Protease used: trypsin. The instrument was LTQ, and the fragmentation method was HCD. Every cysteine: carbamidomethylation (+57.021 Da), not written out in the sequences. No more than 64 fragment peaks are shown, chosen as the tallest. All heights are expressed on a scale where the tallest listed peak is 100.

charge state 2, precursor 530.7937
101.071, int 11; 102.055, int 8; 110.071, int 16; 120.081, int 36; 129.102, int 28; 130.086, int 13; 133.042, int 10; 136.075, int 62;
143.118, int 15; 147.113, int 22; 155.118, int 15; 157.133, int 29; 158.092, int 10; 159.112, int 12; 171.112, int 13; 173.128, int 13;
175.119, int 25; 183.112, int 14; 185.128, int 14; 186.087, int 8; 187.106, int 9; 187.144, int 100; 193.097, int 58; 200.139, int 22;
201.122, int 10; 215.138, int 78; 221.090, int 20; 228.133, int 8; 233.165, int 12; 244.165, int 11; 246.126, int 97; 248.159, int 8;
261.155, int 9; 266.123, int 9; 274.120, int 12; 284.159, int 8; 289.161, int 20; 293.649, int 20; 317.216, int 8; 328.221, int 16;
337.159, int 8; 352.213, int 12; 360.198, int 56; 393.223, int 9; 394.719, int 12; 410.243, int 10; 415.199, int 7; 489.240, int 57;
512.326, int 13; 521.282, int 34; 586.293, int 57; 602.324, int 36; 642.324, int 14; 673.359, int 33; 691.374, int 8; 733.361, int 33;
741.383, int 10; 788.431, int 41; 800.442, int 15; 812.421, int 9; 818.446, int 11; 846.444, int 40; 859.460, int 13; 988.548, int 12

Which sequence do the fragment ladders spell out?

Precursor at m/z 530.7937 and 2+, hence neutral mass 1059.573 Da.

Stepping through the y ions from the C-terminus, beginning from water plus a proton (19.018):
y1 175.119: +156.101 = R
y2 289.161: +114.042 = N
y3 360.198: +71.037 = A
y4 489.240: +129.042 = E
y5 586.293: +97.053 = P
y6 733.361: +147.068 = F
y7 846.444: +113.083 = L/I
The gap from the last y ion to the whole peptide (MH+) is 214.14, which corresponds to possibly L/I + T (order not shown)

From a start of one proton (1.007), the b ions read from the N-terminal end:
b2 215.138: +214.131 = possibly L/I + T (order not shown)
b3 328.221: +113.083 = L/I

Together the steps give {214.131}LFPEANR, with each open stretch written as its mass. L = Leu or Ile.

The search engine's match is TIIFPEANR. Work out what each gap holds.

214.131: TI, 214.132 by calculation
Its calculated mass is 1059.571 Da, and the precursor gives 1059.573.

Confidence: firm, 99%
Fragment ions:
102.055: E immonium
120.081: F immonium
158.092: y1-17
175.119: y1
187.144: a2
215.138: b2
289.161: y2
293.649: y5^2
328.221: b3
360.198: y3
489.240: y4
586.293: y5
733.361: y6
846.444: y7